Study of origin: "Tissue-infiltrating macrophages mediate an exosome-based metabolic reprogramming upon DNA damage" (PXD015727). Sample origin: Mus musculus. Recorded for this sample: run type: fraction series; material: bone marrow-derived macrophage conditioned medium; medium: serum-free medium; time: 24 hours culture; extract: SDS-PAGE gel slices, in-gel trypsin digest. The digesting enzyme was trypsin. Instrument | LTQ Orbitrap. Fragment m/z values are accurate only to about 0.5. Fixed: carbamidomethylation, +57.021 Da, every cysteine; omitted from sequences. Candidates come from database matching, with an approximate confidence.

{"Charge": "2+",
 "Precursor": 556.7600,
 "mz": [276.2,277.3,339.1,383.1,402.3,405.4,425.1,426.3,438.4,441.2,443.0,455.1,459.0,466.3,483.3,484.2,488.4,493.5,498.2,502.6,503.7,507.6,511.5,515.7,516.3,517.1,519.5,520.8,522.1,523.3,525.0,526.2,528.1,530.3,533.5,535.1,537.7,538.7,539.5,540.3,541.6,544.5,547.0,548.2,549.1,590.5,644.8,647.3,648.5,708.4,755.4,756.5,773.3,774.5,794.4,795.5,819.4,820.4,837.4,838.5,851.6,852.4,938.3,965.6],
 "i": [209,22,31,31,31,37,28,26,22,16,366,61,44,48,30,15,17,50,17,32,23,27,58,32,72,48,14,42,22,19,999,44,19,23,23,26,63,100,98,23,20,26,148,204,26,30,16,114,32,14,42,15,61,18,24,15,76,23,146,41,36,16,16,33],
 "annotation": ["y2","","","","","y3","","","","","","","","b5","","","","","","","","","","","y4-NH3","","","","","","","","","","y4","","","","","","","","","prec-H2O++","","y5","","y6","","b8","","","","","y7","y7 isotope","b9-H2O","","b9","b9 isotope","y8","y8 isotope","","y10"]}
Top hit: M[Oxidation]GGGFGGKETR
How sure: 99%
Mods: oxidation on M1 | Monoisotopic mass: 1111.5080 Da | Cleavages seen: 8 of 10 | Protein's organism: Mus musculus | Residues whose order the peaks leave open: T10-R11